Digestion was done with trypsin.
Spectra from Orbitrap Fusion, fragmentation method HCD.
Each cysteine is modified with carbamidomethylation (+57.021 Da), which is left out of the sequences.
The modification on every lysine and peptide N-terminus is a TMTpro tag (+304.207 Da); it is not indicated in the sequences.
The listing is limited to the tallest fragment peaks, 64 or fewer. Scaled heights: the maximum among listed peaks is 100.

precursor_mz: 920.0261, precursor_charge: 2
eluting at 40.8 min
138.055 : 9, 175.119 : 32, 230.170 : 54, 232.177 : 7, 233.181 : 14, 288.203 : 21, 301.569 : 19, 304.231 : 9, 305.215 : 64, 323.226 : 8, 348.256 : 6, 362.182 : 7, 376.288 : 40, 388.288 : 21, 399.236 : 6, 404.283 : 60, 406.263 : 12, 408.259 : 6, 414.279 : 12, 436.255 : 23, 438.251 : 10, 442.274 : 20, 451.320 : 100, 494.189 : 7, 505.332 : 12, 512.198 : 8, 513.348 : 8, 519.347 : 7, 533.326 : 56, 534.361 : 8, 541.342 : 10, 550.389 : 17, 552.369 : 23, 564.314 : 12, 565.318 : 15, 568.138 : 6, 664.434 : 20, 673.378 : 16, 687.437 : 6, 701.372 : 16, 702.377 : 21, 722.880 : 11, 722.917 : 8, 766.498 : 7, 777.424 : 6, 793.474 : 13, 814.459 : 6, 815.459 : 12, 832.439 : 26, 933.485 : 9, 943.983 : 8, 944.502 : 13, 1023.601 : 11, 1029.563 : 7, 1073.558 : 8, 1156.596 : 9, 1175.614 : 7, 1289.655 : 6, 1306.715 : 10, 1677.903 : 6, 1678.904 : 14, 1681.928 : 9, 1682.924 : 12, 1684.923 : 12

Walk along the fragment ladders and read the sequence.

Converting the precursor at m/z 920.0261 (2+) to neutral mass gives 1838.038 Da.

Series: y; read from: C-terminus; start: water plus a proton (19.018):
y1 451.320: +432.302 = K(+304.21)
y2 550.389: +99.069 = V
y3 664.434: +114.045 = N
y4 793.474: +129.040 = E
y? 1306.715: +513.241 = a stretch of undetermined residues
End of the y ladder to MH+: 532.33 = maybe D + L/I, or E + V, after taking off the terminal +304.21; order not shown

The b ladder begins at 1.007 (a proton) and is read from the N-terminus:
b1 404.283: +403.276 = V with the terminal +304.21
b2 533.326: +129.043 = E
b? 832.439: +299.113 = a stretch of undetermined residues
b? 933.485: +101.046 = T
b? 1175.614: +242.129 = maybe E + L/I; order not shown
b? 1289.655: +114.041 = N
Subtracting water and the last b ion from MH+: 531.38 = maybe K(+304.21) + V; order not shown

b 933.485 plus y 793.474 differs from the neutral mass plus two protons by 113.09 = L/I

That gives VE<299.113>TLENVK; these steps do not settle the rest. I and L are not distinguished.

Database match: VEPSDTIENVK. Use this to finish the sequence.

PSD weighs 299.112, for the gap of 299.113.
Calculated mass 1838.028 Da; observed 1838.038 Da.

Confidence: 99%
Fragment ions: y1 = 451.320, intact tag = 305.215, b1 = 404.283, b2 = 533.326, a1 = 376.288, b5 = 832.439, y3 = 664.434, y2 = 550.389, y4 = 793.474, a2 = 505.332, y9 = 1306.715, b6 = 933.485, b8 = 1175.614, b9 = 1289.655